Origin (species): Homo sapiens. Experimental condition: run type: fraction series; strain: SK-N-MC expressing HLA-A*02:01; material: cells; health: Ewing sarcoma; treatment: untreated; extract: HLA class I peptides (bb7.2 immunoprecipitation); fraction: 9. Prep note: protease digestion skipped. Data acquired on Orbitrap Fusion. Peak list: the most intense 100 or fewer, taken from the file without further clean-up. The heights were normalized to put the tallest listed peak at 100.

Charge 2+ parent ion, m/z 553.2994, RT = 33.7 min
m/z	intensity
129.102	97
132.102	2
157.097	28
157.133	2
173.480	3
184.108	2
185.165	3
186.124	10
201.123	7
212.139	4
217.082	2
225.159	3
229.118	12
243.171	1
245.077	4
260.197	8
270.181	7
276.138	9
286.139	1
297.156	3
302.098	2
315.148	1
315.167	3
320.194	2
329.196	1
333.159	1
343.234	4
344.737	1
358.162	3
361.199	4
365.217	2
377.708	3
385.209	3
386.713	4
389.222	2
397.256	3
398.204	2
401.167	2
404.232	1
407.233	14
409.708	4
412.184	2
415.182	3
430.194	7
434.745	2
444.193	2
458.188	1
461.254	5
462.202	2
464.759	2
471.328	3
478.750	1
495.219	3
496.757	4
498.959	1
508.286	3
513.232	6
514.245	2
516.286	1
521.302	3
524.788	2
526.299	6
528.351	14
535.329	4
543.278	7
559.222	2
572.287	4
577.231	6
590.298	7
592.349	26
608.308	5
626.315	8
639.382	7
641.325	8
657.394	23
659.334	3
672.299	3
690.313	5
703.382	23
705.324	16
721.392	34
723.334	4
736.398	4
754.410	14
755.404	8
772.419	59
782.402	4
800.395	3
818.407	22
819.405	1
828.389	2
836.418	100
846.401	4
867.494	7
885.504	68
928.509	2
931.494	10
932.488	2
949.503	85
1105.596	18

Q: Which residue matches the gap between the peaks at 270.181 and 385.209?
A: The observed gap, 115.028, agrees with the residue mass of aspartate (D), 115.027.

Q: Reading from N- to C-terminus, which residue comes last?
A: Residue: leucine or isoleucine (L/I).

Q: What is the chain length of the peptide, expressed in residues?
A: Peptide length = 10 residues.

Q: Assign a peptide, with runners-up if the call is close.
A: GVLDEGKM(+15.99)KL, probability 99%

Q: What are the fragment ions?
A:
y7	836.418
a2	129.102
y8	949.503
y8-CH4SO	885.504
y7-CH4SO	772.419
y6	721.392
b2	157.097
y5	592.349
y6-CH4SO	657.394
y6-H2O	703.382
y7-H2O	818.407
precursor	1105.596
y3	407.233
y5-CH4SO	528.351
int. LD	229.118
y8-H2O	931.494
int. GK	186.124
int. KM(+15.99)	276.138
y2	260.197
int. DEGK	430.194
b3	270.181
int. LD-CO	201.123
int. GKM(+15.99)K	461.254
y6++	361.199
int. DE	245.077
y7-H2O++	409.708
y3-CH4SO	343.234
y4	535.329
b8	846.401
b8-CH4SO	782.402
int. EGK	315.167
int. LDEG	415.182
b4	385.209
int. EGK-H2O	297.156
int. LDE	358.162
precursor-CH4SO++	521.302
y4-CH4SO	471.328
y1	132.102
int. EGKM(+15.99)	462.202
b8-H2O	828.389
y9++	524.788
int. DEG	302.098
int. DE-CO	217.082
y3-H2O	389.222
int. KM(+15.99)K	404.232
y2-NH3	243.171
b9-H2O++	478.750
y7-H2O iso1	819.405
int. GKM(+15.99)	333.159

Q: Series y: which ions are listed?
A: y1, y2, y3, y4, y5, y6, y7, y8 and y9.

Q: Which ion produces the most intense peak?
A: Assignment for m/z 836.418: y7, i.e. the last 7 residues (DEGKMKL), charge 1+.